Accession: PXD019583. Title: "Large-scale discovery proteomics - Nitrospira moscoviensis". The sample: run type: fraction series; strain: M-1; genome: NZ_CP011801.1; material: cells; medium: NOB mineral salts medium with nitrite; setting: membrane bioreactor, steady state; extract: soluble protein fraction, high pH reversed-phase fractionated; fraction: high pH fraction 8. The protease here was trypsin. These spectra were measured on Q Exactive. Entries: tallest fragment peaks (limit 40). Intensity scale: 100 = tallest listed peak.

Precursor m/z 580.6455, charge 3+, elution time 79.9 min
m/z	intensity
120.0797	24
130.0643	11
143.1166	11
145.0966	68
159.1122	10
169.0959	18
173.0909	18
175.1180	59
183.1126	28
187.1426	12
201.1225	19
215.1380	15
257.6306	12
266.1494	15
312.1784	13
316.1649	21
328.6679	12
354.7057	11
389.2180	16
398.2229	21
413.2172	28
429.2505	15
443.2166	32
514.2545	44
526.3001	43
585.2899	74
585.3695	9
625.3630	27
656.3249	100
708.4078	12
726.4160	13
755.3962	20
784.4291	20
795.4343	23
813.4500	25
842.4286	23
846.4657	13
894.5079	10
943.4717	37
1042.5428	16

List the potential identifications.
TAPPAFLVTSVAAAMHR
P(correct): 99%

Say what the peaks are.
175.1180 is y1, 312.1784 is y2, 443.2166 is y3, 514.2545 is y4, 257.6306 is y4++, 585.2899 is y5, 656.3249 is y6, 328.6679 is y6++, 755.3962 is y7, 842.4286 is y8, 943.4717 is y9, 1042.5428 is y10, 784.4291 is y15++, 173.0909 is b2, 145.0966 is a2, 169.0959 is internal-AP, 183.1126 is internal-VT-H2O, 201.1225 is internal-VT, 266.1494 is internal-APP, 316.1649 is internal-PAF, 413.2172 is internal-PPAF, 429.2505 is internal-PAFL, 526.3001 is internal-PPAFL, 120.0797 is F immonium

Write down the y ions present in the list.
y1, y2, y3, y4, y5, y6, y7, y8, y9, y10 and y15.

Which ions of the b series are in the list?
b2.